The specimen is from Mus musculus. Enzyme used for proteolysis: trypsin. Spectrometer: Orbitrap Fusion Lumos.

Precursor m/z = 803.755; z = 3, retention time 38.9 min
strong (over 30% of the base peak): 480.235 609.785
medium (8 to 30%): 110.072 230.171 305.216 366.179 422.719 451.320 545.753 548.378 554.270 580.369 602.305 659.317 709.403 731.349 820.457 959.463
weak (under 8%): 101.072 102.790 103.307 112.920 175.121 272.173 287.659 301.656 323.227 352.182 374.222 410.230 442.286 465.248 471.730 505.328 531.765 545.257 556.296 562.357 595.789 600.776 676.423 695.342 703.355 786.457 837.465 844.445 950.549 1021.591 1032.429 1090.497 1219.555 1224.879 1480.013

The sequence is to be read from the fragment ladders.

Neutral mass 2408.243 Da (precursor m/z 803.755, 3+).

y ions in order from the C-terminus, measured from water plus a proton (19.018):
y1 451.320: +432.302 = K(+304.21)
y2 580.369: +129.049 = E
y3 709.403: +129.034 = E
y4 837.465: +128.062 = Q
y5 950.549: +113.084 = L/I
y6 1021.591: +71.042 = A
Remainder from the last y ion to MH+: 1387.66 = a stretch of undetermined residues

b ladder (N-terminus first), start = proton (1.007):
b1 465.248: +464.241 = C(+57.02) with the terminal +304.21
b2 602.305: +137.057 = H
b3 731.349: +129.044 = E
b4 844.445: +113.096 = L/I
b5 959.463: +115.018 = D
b6 1090.497: +131.034 = M

Given the precursor mass, the b ion at 1090.497 and the y ion at 1021.591 break bonds that are 298.17 apart: a stretch of undetermined residues

These steps get as far as [TMTpro]-C[Carbamidomethyl]HELDM[gap 298.17]ALQEEK[TMTpro], leaving the gaps open. L stands for leucine or isoleucine, which have the same mass.

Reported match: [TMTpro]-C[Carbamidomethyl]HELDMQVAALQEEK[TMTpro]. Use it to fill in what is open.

The gap of 298.17 is QVA, calculated 298.164.
The peptide's calculated mass is 2408.233 Da.

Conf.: 99%
Peak assignments:
- 451.320: y1 +K[TMTpro]
- 580.369: y2 +E
- 709.403: y3 +E
- 837.465: y4 +Q
- 950.549: y5 +L
- 1021.591: y6 +A
- 465.248: b1 +[TMTpro]-C[Carbamidomethyl]
- 602.305: b2 +H
- 301.656: b2(2+)
- 731.349: b3 +E
- 366.179: b3(2+)
- 844.445: b4 +L
- 422.719: b4(2+)
- 959.463: b5 +D
- 480.235: b5(2+)
- 1090.497: b6 +M
- 545.753: b6(2+)
- 609.785: b7(2+) +Q
- 659.317: b8(2+) +V
- 562.357: y2-H2O
- 410.230: y4-H2O(2+)
- 600.776: b7-H2O(2+)
- 703.355: a3
- 101.072: immonium Q
- 110.072: immonium H
- 305.216: whole tag